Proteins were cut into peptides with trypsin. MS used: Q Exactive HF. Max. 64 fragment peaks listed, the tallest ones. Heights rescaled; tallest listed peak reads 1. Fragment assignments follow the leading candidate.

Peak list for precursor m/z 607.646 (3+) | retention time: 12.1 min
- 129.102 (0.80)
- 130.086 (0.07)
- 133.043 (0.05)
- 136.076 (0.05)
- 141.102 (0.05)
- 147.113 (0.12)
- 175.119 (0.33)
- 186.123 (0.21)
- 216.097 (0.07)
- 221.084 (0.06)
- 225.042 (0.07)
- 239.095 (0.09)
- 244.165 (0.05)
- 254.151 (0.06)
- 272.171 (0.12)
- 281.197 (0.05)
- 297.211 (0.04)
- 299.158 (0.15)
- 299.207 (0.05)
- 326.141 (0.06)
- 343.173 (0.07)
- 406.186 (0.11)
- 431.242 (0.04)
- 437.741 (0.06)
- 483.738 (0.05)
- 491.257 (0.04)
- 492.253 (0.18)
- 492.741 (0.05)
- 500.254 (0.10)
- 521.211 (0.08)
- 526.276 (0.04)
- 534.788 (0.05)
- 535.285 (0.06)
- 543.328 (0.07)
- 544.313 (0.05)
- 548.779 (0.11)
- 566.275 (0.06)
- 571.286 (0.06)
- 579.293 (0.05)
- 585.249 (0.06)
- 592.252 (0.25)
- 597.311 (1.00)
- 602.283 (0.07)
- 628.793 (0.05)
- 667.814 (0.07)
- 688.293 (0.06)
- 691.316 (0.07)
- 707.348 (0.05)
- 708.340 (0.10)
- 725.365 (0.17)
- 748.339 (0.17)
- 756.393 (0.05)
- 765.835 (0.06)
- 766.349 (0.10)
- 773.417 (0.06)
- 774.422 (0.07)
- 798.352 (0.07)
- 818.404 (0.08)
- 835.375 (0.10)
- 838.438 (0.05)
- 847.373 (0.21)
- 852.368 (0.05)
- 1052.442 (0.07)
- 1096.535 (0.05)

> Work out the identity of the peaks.
141.10 is b3-H2O²⁺, 175.12 is y1, 186.12 is b2, 281.20 is b3-H2O, 299.16 is y5²⁺, 299.21 is b3, 500.25 is y4, 548.78 is b10²⁺, 579.29 is y5-H2O, 597.31 is y5, 667.81 is y11²⁺, 707.35 is y6-H2O, 708.34 is y6-NH3, 725.37 is y6, 818.40 is y14²⁺, 838.44 is y7, 1096.54 is b10

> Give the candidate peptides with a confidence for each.
1) GKLTSHMNNLQPSHTR (99%)

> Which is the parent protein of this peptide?
NADH-ubiquinone oxidoreductase chain 4 (Mt-nd4, P05508), residues 417 to 432 (not unique: other genes encoding it, 2).

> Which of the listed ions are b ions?
b2, b3 and b10.

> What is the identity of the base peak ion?
That peak, m/z 597.311, is y5: the last 5 residues (PSHTR), charge 1+.

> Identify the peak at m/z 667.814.
The peak at m/z 667.814 belongs to y11²⁺, i.e. the last 11 residues (HMNNLQPSHTR), charge 2+.